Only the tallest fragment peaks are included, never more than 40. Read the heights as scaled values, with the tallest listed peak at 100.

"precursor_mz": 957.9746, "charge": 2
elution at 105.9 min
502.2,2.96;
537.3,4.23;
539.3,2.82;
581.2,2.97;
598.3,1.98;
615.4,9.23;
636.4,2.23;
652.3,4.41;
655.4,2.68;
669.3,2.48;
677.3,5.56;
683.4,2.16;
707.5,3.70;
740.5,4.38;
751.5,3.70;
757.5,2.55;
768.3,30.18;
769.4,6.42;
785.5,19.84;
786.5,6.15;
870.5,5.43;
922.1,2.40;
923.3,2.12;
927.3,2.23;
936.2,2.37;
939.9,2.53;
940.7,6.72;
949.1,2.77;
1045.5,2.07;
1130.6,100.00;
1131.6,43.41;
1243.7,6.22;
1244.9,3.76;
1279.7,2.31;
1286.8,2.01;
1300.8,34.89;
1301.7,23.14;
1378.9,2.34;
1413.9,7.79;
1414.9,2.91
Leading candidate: VC[+57.0215]NQIGIPYYAVNFEK - high, 99%
Molecular formula: C88H131N21O25S | Monoisotopic mass: 1913.9346 Da | Precursor error: +0.0 ppm | Share of listed intensity explained: 85% | Backbone bonds with an ion: 7 of 15 | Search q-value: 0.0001 | Taxon: Bacillus subtilis
Interpreted peaks: 502.2 (b4), 537.3 (y4), 598.3 (b5-NH3), 615.4 (b5), 636.4 (y5), 655.4 (b6-NH3), 757.5 (a7), 768.3 (b7-NH3), 769.4 (b7-NH3 iso1), 785.5 (b7), 786.5 (b7 iso1), 870.5 (y7), 949.1 (parent-H2O^2), 1045.5 (b9), 1130.6 (y9), 1131.6 (y9 iso1), 1243.7 (y10), 1244.9 (y10 iso1), 1279.7 (b11), 1300.8 (y11), 1301.7 (y11 iso1), 1413.9 (y12), 1414.9 (y12 iso1)

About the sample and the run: Species: Bacillus subtilis subsp. subtilis str. 168. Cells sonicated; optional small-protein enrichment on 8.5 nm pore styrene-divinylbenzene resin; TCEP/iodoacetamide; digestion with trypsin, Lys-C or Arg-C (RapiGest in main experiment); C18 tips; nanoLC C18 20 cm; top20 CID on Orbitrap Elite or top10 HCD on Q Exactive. The sample: strain: 168 trp+; material: cells; extract: trypsin digest; method: LTQ Orbitrap Elite, CID. Proteins were digested with trypsin. Peptide fragmentation: CID. Fragments were measured at unit resolution, so match them within 0.5 m/z.